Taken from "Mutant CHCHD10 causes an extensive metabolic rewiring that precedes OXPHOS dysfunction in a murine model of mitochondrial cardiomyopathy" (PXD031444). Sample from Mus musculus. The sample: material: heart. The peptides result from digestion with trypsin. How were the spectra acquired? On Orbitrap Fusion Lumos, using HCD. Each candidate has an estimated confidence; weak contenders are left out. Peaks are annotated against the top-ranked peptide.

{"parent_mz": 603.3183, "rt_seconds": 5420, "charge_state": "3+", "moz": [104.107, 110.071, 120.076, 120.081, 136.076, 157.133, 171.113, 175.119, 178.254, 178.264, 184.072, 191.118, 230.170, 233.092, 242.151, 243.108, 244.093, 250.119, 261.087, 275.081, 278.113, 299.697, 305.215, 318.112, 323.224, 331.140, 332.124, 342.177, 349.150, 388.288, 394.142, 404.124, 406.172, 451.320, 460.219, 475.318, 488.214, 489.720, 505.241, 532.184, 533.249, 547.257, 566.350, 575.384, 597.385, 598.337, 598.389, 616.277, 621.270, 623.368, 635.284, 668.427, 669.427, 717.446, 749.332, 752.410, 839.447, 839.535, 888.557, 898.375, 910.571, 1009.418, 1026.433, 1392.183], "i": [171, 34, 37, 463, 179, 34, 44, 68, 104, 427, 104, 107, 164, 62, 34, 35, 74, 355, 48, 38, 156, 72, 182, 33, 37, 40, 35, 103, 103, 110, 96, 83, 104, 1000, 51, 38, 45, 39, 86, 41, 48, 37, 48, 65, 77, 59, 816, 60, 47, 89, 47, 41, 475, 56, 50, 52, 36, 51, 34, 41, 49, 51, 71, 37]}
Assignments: immonium F (120.081) | immonium Y (136.076) | internal-GL (171.113) | internal-AGL (242.151) | internal-DAG (244.093) | a2+ (250.119) | b2-NH3+ (261.087) | b2+ (278.113) | y2++ (299.697) | cleaved tag (305.215) | internal-MDA (318.112) | b3-H2O+ (331.140) | b3-NH3+ (332.124) | b3+ (349.150) | internal-FMD (394.142) | b4+ (406.172) | y1+ (451.320) | b5-NH3+ (488.214) | b5+ (505.241) | y2+ (598.389) | b6-NH3+ (635.284) | y3+ (669.427) | y5+ (839.535) | b8+ (898.375) | y6+ (910.571) | b10-NH3+ (1009.418) | b10+ (1026.433)
Interpretation: NYAGVFMDAGLAFK[+304.2071] [secure]
Mods: a TMTpro tag on K14 | Formula: C78[13C]7H127N17[15N]2O22S | Theoretical neutral mass: 1806.9299 Da | Matched intensity: 64% | Bond coverage: 10 of 13 | Protein's organism: Mus musculus | Neutral mass: 1806.933 Da | Order not fixed by the main ion series: N1-Y2, F6-D8